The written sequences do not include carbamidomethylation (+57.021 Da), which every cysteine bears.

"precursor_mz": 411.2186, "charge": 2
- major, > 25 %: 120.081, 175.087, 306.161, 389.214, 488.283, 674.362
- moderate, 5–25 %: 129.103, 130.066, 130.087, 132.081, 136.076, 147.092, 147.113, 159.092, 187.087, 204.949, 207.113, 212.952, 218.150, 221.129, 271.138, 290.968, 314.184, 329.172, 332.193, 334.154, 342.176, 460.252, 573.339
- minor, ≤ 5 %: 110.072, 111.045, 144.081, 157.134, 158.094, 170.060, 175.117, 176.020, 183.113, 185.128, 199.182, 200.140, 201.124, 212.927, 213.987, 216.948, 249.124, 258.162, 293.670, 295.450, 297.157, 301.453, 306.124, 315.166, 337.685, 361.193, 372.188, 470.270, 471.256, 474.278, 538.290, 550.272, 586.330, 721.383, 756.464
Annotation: 147.11 y1 +K, 218.15 y2 +A, 332.19 y3 +N, 389.21 y4 +G, 488.28 y5 +V, 674.36 y6 +W, 337.69 y6++, 334.15 b2 +FW, 129.10 y1-H2O, 130.09 y1-NH3, 200.14 y2-H2O, 201.12 y2-NH3, 314.18 y3-H2O, 315.17 y3-NH3, 372.19 y4-NH3, 471.26 y5-NH3, 329.17 y6-NH3++, 306.16 a2, 271.14 int. VGN, 342.18 int. VGNA, 120.08 immonium F, 159.09 immonium W
ID: FWVGNAK (confidence 99%)
Precursor mass error: -0.6 ppm | Residues whose order the peaks leave open: none

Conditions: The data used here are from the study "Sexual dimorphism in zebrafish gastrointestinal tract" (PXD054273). Taxonomy: Danio rerio. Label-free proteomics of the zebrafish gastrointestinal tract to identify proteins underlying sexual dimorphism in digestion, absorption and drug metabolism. The sample: material: gastrointestinal tract. Protein digestion was performed with trypsin. Instrument and fragmentation method: Q Exactive HF, HCD.